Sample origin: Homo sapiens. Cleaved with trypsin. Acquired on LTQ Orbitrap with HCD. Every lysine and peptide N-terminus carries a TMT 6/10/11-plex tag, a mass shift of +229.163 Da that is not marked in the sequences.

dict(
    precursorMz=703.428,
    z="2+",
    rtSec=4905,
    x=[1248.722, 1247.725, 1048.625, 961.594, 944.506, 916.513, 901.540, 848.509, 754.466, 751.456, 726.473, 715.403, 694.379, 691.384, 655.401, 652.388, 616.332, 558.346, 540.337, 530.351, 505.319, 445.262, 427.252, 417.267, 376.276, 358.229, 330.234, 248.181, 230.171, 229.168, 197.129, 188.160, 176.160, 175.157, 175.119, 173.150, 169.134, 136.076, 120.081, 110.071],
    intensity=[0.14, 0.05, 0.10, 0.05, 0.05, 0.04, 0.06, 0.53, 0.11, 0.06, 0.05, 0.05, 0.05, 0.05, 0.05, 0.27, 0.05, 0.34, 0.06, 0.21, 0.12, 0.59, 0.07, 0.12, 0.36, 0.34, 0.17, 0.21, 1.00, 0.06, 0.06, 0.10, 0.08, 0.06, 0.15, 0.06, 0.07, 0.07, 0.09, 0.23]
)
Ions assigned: 376.276 [y1 +K], 505.319 [y2 +E], 652.388 [y3 +F], 751.456 [y4 +V], 848.509 [y5 +P], 961.594 [y6 +L], 1048.625 [y7 +S], 358.229 [b1 +Q], 445.262 [b2 +S], 558.346 [b3 +L], 655.401 [b4 +P], 754.466 [b5 +V], 901.540 [b6 +F], 427.252 [b2-H2O], 540.337 [b3-H2O], 330.234 [a1], 417.267 [a2], 530.351 [a3], 726.473 [a5], 169.134 [internal PV-CO], 197.129 [internal PV], 120.081 [F immonium], 230.171 [tag ion]
First choice: QSLPVFEK
Reliability: very strong
Also possible: none found
Molecular formula: C60[13C]8H110N12[15N]2O17
Theoretical neutral mass: 1404.8382 Da
Matched intensity: 77%
Backbone bonds with an ion: 7 of 7
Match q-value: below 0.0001
Protein: 3'-5' RNA helicase YTHDC2 (YTHDC2, Q9H6S0)
Position in protein: 191-198
Species: Homo sapiens
Observed mass: 1404.841 Da